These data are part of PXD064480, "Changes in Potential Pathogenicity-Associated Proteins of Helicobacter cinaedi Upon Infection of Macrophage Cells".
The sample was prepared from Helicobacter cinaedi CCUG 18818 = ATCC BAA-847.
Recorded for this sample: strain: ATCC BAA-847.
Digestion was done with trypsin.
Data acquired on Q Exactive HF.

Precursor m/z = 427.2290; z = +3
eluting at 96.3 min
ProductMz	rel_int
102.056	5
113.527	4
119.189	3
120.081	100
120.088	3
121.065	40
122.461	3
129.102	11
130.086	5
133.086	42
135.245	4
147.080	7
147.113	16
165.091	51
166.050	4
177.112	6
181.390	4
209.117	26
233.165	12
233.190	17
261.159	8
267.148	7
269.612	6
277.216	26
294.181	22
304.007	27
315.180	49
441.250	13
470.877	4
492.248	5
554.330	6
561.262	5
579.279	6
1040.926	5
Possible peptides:
- KAYESFLFFK: confident
Molecular formula: C65H90N12O15 | Calculated mass: 1278.6649 Da | Backbone bonds with an ion: 6 of 9 | Protein: Periplasmic protein (HCBAA847_2177, A0AAI8MKV1) | Protein positions: 144-153 | Order taken from the database: K1-E4
Annotation: 147.11 (y1), 294.18 (y2), 441.25 (y3), 554.33 (y4), 492.25 (b4), 579.28 (b5), 129.10 (y1-H2O), 130.09 (y1-NH3), 561.26 (b5-H2O), 102.06 (immonium E), 120.08 (immonium F)